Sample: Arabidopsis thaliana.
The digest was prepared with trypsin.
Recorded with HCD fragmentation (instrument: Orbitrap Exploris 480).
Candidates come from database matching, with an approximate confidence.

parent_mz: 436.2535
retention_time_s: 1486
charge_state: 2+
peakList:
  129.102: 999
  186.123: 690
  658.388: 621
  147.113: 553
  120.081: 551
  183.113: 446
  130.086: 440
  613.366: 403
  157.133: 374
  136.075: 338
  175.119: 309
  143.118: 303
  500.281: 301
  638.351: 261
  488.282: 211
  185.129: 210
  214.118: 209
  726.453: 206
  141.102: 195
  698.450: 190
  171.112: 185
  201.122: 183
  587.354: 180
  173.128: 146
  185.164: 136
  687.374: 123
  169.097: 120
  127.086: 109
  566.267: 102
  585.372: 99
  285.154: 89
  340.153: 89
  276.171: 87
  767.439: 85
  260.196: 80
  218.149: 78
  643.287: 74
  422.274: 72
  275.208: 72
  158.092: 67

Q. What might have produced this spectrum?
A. NVAVAIER - near certain

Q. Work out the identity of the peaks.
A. 158.092 (y1-NH3); 175.119 (y1); 186.123 (a2); 214.118 (b2); 285.154 (b3); 488.282 (y4); 587.354 (y5); 658.388 (y6)

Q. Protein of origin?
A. Alpha/beta-Hydrolases superfamily protein (At3g47560, F4JBL2), residues 52 to 59 (other genes whose proteins hold it: 2).

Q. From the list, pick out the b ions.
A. b2 and b3.

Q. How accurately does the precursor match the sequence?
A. Expected m/z 436.2534; deviation +0.2 ppm.

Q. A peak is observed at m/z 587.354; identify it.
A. m/z: 587.354 | Ion: y5 | Description: the last 5 residues (VAIER), charge 1+